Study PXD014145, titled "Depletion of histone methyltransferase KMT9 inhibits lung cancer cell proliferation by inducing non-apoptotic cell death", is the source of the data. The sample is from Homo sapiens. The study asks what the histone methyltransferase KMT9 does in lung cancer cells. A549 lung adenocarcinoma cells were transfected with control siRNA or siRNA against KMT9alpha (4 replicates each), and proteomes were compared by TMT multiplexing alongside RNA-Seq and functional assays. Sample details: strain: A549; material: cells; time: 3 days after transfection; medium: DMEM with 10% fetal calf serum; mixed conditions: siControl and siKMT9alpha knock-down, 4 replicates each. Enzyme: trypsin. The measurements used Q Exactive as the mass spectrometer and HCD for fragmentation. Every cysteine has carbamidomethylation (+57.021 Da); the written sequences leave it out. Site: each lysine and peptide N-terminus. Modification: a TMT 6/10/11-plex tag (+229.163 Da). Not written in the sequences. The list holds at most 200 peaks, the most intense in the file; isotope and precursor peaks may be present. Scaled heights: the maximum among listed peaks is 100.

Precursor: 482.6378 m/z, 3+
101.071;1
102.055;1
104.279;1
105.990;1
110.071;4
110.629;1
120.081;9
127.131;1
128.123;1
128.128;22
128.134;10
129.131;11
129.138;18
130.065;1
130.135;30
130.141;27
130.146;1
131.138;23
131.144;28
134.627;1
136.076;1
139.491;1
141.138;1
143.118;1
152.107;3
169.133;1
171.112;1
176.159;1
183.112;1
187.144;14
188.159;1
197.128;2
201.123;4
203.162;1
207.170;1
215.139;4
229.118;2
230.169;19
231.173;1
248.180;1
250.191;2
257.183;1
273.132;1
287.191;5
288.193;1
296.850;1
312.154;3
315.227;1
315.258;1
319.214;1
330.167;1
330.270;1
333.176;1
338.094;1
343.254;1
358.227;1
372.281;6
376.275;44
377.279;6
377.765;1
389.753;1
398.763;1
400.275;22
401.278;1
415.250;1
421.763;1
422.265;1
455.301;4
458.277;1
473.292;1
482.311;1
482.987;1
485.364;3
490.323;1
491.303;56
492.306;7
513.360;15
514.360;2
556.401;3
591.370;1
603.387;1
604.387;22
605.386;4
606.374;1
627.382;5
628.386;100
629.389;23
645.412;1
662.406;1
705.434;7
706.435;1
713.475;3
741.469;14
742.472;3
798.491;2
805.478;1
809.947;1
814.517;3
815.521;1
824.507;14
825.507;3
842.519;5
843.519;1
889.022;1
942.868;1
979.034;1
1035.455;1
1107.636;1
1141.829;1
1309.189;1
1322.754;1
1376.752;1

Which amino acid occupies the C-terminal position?
Residue: lysine (K).

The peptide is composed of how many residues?
Length: 9 residues.

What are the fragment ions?
reporter 127.131
reporter 128.123
reporter 128.128
reporter 128.134
reporter 129.131
reporter 129.138
reporter 130.135
reporter 130.141
reporter 130.146
reporter 131.138
reporter 131.144
int(LT-CO) 187.144
int(LT-H2O) 197.128
int(ID-CO) 201.123
int(LT) 215.139
int(ID) 229.118
intact tag 230.169
intact tag isotope 231.173
b1 287.191
b1 isotope 288.193
int(DLT-H2O) 312.154
int(DLT) 330.167
a2 372.281
y1 376.275
y1 isotope 377.279
b2 400.275
b2 isotope 401.278
y2-H2O 473.292
a3 485.364
y2 491.303
y2 isotope 492.306
b3 513.360
b3 isotope 514.360
y3 604.387
y3 isotope 605.386
b4 628.386
b4 isotope 629.389
y4 705.434
y4 isotope 706.435
a5 713.475
b5 741.469
b5 isotope 742.472
b6-H2O 824.507
b6-H2O isotope 825.507
b6 842.519
b6 isotope 843.519

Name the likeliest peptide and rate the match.
GLIDLTLDK
How sure: confident